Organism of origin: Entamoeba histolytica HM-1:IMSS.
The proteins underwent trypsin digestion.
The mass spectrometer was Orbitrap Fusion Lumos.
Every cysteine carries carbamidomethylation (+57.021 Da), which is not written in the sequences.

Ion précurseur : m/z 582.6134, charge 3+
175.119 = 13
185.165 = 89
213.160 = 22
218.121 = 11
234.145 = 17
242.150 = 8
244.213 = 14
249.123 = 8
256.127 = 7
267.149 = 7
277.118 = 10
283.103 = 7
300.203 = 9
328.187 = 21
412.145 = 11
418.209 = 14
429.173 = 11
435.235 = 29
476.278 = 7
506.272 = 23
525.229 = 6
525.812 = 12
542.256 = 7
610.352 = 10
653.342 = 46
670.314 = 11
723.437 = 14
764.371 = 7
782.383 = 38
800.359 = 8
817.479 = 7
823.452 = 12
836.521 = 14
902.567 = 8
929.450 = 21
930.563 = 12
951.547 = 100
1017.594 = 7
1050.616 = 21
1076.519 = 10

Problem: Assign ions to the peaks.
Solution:
175.12	y1
435.24	y3
218.12	y3^2
506.27	y4
653.34	y5
782.38	y6
929.45	y7
1076.52	y8
429.17	b4
542.26	b5
670.31	b6
418.21	y3-NH3
764.37	y6-H2O
283.10	b3-NH3
412.15	b4-NH3
525.23	b5-NH3
800.36	b7-NH3

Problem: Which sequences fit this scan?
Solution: QGNELQFFEFAPYR
Assignment confidence: 0.99
Could also be: none

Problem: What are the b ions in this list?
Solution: b4, b5 and b6.

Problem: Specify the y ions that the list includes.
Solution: y1, y3, y4, y5, y6, y7 and y8.

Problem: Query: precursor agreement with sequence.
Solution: A theoretical m/z of 582.6142 puts the error at -1.5 ppm.